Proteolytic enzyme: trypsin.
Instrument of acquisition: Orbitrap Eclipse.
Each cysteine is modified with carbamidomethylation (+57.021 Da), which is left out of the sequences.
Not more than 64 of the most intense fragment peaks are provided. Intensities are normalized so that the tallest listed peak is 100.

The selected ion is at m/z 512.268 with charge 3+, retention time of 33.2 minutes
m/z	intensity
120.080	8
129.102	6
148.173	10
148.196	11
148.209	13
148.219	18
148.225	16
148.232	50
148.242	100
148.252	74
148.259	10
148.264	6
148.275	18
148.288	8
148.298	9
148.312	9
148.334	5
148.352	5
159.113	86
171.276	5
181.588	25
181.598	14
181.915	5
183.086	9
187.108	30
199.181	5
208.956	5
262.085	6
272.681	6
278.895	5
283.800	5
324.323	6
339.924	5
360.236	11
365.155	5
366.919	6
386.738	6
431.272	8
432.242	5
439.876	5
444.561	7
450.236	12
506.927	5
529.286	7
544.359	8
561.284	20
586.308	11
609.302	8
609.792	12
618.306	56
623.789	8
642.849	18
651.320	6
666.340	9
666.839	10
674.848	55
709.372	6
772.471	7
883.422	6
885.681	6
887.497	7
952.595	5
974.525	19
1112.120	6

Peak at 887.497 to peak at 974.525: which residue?
The distance between the peaks is 87.028, which fits the residue mass of serine (S), 87.032.

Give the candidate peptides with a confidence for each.
SVINM[+15.9949]SDLDLAGKR (almost certain)

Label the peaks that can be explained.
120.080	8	?
129.102	6	?
148.173	10	?
148.196	11	?
148.209	13	?
148.219	18	?
148.225	16	?
148.232	50	?
148.242	100	?
148.252	74	?
148.259	10	?
148.264	6	?
148.275	18	?
148.288	8	?
148.298	9	?
148.312	9	?
148.334	5	?
148.352	5	?
159.113	86	a2
171.276	5	?
181.588	25	?
181.598	14	?
181.915	5	?
183.086	9	?
187.108	30	b2
199.181	5	?
208.956	5	?
262.085	6	?
272.681	6	y5(2+)
278.895	5	?
283.800	5	?
324.323	6	?
339.924	5	?
360.236	11	y3
365.155	5	?
366.919	6	?
386.738	6	y7(2+)
431.272	8	y4
432.242	5	?
439.876	5	?
444.561	7	?
450.236	12	y12(3+)
506.927	5	?
529.286	7	y10-CH4SO(2+)
544.359	8	y5
561.284	20	y10(2+)
586.308	11	y11-CH4SO(2+)
609.302	8	y11-H2O(2+)
609.792	12	y11-NH3(2+)
618.306	56	y11(2+)
623.789	8	?
642.849	18	y12-CH4SO(2+)
651.320	6	?
666.340	9	y12-NH3(2+)
666.839	10	y12-NH3(2+) isotope
674.848	55	y12(2+)
709.372	6	?
772.471	7	y7
883.422	6	?
885.681	6	?
887.497	7	y8
952.595	5	?
974.525	19	y9
1112.120	6	?